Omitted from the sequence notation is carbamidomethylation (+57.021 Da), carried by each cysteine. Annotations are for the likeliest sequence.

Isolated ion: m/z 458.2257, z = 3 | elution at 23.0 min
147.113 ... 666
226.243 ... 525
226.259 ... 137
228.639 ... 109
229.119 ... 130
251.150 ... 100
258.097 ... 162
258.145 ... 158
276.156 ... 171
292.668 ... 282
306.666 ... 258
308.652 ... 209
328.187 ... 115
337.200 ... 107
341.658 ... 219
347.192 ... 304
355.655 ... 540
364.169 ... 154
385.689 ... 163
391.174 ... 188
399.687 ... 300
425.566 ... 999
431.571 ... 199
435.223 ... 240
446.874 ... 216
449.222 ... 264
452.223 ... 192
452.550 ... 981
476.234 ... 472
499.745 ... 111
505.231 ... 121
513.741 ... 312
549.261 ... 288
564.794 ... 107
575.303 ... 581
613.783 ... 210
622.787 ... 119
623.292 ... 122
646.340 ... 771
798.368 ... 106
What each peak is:
  147.11 y1
  229.12 int(VE)
  251.15 b4-H3PO4++
  258.15 y2-H2O
  276.16 y2
  347.19 y3
  355.66 b5-NH3++
  364.17 b5++
  391.17 b6-NH3++
  399.69 b6++
  425.57 parent-H3PO4+++
  449.22 b7++
  452.22 parent-H2O+++
  452.55 parent-NH3+++
  476.23 y4
  505.23 b8-NH3++
  513.74 b8++
  549.26 b9++
  564.79 b10-H3PO4++
  575.30 y5
  613.78 b10++
  622.79 y10++
  623.29 y10++ isotope
  646.34 y6
  798.37 b6
Candidate peptides:
* KRS(ph)FQAVEAEK - 99%
Modifications: phosphorylation on S3
Chemical formula: C56H94N17O21P
Matched intensity: 73%
Order not shown by the fragments: R2-Q5

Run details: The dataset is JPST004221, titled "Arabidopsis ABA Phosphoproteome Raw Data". Sample species: Arabidopsis thaliana. Experimental condition: strain: Col-0; genotype: wild type; material: root; treatment: abscisic acid (ABA); dose: 50 µM; time: 0 min; extract: phosphopeptide enrichment (HAMMOC). Proteolysis was carried out with trypsin. MS2 spectra: HCD, acquired on Q Exactive.